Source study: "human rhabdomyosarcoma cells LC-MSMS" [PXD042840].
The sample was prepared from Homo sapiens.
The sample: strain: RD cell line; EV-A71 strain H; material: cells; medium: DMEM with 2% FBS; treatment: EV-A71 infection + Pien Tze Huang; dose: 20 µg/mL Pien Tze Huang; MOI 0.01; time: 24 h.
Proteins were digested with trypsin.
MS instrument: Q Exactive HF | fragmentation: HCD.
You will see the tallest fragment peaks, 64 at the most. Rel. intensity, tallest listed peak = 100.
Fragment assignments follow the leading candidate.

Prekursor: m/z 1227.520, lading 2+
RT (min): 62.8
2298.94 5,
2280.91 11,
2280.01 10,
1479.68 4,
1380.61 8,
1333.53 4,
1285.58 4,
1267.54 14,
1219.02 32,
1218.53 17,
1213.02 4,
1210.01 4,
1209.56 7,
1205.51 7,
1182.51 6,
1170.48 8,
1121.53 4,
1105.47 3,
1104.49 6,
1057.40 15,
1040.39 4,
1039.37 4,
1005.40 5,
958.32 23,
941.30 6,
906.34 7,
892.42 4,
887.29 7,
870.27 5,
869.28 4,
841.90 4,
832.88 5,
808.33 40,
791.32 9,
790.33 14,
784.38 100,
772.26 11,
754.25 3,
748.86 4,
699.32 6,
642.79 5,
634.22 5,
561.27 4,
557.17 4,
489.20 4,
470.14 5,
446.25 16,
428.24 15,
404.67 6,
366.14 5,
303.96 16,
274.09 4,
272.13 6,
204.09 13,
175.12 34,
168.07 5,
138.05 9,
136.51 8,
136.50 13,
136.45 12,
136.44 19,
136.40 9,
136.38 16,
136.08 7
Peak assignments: 175.12 -> y1 +R, 446.25 -> y3 +RD, 561.27 -> y4 +D, 808.33 -> y6 +SC(cam), 642.79 -> y10++, 699.32 -> y11++ +I, 748.86 -> y12++ +V, 784.38 -> y13++ +A, 841.90 -> y14++ +D, 892.42 -> y15++ +T, 470.14 -> b3 +C(pyrocam)YY, 557.17 -> b4 +S, 772.26 -> b6 +NT, 887.29 -> b7 +D, 958.32 -> b8 +A, 1057.40 -> b9 +V, 1170.48 -> b10 +I, 1333.53 -> b11 +Y, 272.13 -> y2-H2O, 428.24 -> y3-H2O, 790.33 -> y6-H2O, 791.32 -> y6-NH3, 906.34 -> y7-NH3, 1005.40 -> y8-NH3, 1104.49 -> y9-NH3, 1267.54 -> y10-NH3, 1380.61 -> y11-NH3, 1479.68 -> y12-NH3, 832.88 -> y14-H2O++, 754.25 -> b6-H2O, 869.28 -> b7-H2O, 870.27 -> b7-NH3, 941.30 -> b8-NH3, 1039.37 -> b9-H2O, 1218.53 -> precursor-H2O++, 1219.02 -> precursor-NH3++, 136.08 -> imm Y
Peptide: C(pyrocam)YYSNTDAVIYVVDSC(cam)DRDR, leaning, 70%